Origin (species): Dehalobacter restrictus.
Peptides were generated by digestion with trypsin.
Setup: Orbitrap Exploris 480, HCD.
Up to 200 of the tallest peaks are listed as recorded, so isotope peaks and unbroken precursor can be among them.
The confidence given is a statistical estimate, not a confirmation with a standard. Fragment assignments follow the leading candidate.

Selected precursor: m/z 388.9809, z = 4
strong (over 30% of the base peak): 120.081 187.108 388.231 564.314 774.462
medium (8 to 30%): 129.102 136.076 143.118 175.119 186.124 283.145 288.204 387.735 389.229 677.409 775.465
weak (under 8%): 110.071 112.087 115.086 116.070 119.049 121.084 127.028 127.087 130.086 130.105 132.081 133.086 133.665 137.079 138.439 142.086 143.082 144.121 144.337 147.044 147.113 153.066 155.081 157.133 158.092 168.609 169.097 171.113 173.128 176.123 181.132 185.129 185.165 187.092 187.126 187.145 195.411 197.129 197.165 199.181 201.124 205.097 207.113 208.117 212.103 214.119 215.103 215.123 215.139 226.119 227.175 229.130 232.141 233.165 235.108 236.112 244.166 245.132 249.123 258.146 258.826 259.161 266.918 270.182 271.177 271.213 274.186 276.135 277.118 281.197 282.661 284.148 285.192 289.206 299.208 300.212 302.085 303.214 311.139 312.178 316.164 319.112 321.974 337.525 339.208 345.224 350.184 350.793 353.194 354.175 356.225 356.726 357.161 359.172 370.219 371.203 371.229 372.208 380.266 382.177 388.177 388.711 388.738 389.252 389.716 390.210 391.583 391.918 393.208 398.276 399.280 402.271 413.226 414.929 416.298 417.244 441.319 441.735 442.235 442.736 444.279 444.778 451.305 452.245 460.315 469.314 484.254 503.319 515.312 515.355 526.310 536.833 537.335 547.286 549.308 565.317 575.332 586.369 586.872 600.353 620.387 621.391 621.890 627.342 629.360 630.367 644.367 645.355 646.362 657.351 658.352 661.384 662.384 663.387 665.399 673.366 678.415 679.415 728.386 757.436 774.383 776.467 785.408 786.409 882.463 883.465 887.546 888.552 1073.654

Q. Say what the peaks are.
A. 175.119 y1 | 303.214 y2 | 416.298 y3 | 620.387 y5 | 677.409 y6 | 339.208 y6(2+) | 774.462 y7 | 258.826 y7(3+) | 887.546 y8 | 444.279 y8(2+) | 536.833 y10(2+) | 586.369 y11(2+) | 621.890 y12(2+) | 414.929 y12(3+) | 311.139 b2 | 382.177 b3 | 158.092 y1-NH3 | 757.436 y7-NH3 | 283.145 a2 | 212.103 int(PGG) | 285.192 int(VGK) | 299.208 int(GKI) | 359.172 int(PGGF) | 389.252 int(FIK) | 398.276 int(VGKI) | 600.353 int(PGGFIK) | 112.087 imm(R-NH3) | 120.081 imm(F) | 136.076 imm(Y) | 121.084 imm(F)+i | 137.079 imm(Y)+i | 176.123 y1+i | 259.161 y7(3+)+i | 284.148 a2+i | 300.212 int(GKI)+i | 399.280 int(VGKI)+i | 444.778 y8(2+)+i | 537.335 y10(2+)+i | 586.872 y11(2+)+i | 621.391 y5+i | 678.415 y6+i | 679.415 y6+2i | 775.465 y7+i | 776.467 y7+2i | 888.552 y8+i

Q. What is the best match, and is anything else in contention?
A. FYAVGKIPGGFIKR
Confidence: confident, 99%
Other candidates: none found

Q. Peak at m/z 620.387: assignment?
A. The peak at m/z 620.387 comes from y5, that is, the last 5 residues (GFIKR), charge 1+.